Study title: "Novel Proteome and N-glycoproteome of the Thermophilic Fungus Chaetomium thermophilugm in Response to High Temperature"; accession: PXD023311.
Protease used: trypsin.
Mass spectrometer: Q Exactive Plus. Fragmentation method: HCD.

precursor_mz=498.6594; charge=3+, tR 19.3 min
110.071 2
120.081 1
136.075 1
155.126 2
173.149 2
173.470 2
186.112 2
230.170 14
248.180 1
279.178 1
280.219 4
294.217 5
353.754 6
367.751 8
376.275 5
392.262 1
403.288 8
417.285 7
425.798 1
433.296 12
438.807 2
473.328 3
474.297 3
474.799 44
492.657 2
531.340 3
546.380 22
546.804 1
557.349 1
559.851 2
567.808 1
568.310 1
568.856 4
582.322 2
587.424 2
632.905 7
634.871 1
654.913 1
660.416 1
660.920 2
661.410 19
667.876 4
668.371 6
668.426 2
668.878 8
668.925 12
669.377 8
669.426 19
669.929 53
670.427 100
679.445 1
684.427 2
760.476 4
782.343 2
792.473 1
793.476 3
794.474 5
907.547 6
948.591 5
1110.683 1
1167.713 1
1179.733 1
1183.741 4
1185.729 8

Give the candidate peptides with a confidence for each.
  (+229.16)-K(+229.16)FVDIGK(+229.16), probability 0.99

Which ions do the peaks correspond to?
376.275 y1; 433.296 y2; 546.380 y3; 661.410 y4; 760.476 y5; 907.547 y6; 587.424 b1; 294.217 b1^2; 367.751 b2^2; 417.285 b3^2; 948.591 b4; 474.799 b4^2; 531.340 b5^2; 559.851 b6^2; 492.657 p-18^3; 120.081 immonium F; 230.170 tag ion

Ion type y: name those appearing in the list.
y1, y2, y3, y4, y5 and y6.

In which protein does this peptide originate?
Orotidine 5'-phosphate decarboxylase (CTHT_0006880, G0RYJ1, Chaetomium thermophilum), residues 103 to 109.

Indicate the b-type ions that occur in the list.
b1, b2, b3, b4, b5 and b6.